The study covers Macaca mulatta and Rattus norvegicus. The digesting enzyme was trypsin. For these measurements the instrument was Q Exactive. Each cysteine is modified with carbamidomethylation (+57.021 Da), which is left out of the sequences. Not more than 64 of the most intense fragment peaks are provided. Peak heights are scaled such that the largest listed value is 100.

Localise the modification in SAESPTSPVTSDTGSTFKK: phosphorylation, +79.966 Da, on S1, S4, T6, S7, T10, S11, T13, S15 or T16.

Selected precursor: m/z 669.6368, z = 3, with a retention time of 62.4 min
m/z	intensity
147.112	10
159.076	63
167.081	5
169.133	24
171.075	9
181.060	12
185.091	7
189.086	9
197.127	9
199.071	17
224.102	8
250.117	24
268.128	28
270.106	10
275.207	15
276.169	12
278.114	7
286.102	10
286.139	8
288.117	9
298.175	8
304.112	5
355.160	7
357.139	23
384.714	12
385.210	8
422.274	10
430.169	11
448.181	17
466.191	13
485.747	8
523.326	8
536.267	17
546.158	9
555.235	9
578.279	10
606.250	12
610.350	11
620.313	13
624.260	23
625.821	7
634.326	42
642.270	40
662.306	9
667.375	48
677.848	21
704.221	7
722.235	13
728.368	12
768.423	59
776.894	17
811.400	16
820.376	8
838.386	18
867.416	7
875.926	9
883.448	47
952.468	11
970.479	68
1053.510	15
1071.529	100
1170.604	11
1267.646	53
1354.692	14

The modification must be on S4, not on T6, to fit y14++ at 728.368 and y15++ at 776.894. Judged by b2 at 159.076 and b3 at 288.117, the fit is to S4 and not to S1. The modification must be on S4, not on S7, to fit y13++ at 677.848, y15++ at 776.894 and y13 at 1354.692. The modification resides on S4; written in full, SAES[+79.9663]PTSPVTSDTGSTFKK.

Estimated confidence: almost certain
Marked peaks:
- 147.112: y1
- 275.207: y2
- 422.274: y3
- 523.326: y4
- 610.350: y5
- 667.375: y6
- 768.423: y7
- 384.714: y7++
- 883.448: y8
- 970.479: y9
- 485.747: y9++
- 1071.529: y10
- 536.267: y10++
- 1170.604: y11
- 1267.646: y12
- 634.326: y12++
- 1354.692: y13
- 677.848: y13++
- 728.368: y14++
- 776.894: y15++
- 159.076: b2
- 288.117: b3
- 952.468: y9-H2O
- 1053.510: y10-H2O
- 625.821: y12-NH3++
- 811.400: y16-H3PO4++
- 875.926: y17-H3PO4++
- 270.106: b3-H2O
- 357.139: b4-H3PO4
- 555.235: b6-H3PO4
- 642.270: b7-H3PO4
- 722.235: b7-H2O
- 838.386: b9-H3PO4
- 167.081: int(SP-H2O)
- 169.133: int(PV-CO)
- 171.075: int(TS-H2O)
- 185.091: int(SP)
- 189.086: int(TS)
- 197.127: int(PV)
- 268.128: int(PTS-H2O)
- 276.169: int(FK)
- 286.102: int(TSD-H2O)
- 286.139: int(PTS)
- 298.175: int(PVT)
- 304.112: int(TSD)